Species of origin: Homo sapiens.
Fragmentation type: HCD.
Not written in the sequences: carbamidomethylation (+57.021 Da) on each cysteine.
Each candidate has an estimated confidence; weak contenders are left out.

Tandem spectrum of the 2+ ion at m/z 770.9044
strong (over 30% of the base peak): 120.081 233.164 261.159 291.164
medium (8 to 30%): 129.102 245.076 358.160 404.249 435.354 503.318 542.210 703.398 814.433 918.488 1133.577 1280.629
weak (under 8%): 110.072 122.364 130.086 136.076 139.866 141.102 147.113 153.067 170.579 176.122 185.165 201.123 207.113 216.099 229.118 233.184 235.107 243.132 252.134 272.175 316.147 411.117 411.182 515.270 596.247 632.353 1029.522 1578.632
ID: FLFSQSQAEVISGK, 99%
Mods: none | Molecular formula: C70H109N17O22 | Theoretical neutral mass: 1539.7933 Da | Precursor mass error: +0.6 ppm | Matched intensity: 74% | Protein match: Ectonucleoside triphosphate diphosphohydrolase 7 (ENTPD7, Q9NQZ7) | Residues: 202-215 | Residues the ladder does not order: F1-L2, S4-Q5, S6-Q7, S12-G13
Fragment ions: imm(F) at 120.081, a2 at 233.164, b2 at 261.159, y3 at 291.164, y11 at 1133.577, y9 at 918.488, y4 at 404.249, y7 at 703.398, y1-18 at 129.102, y5 at 503.318, y8-17 at 814.433, int(FS) at 235.107, y1-17 at 130.086, y1 at 147.113, y6 at 632.353, int(IS) at 201.123, int(EV) at 229.118, y10-17 at 1029.522, int(SQ) at 216.099, int(FS-28) at 207.113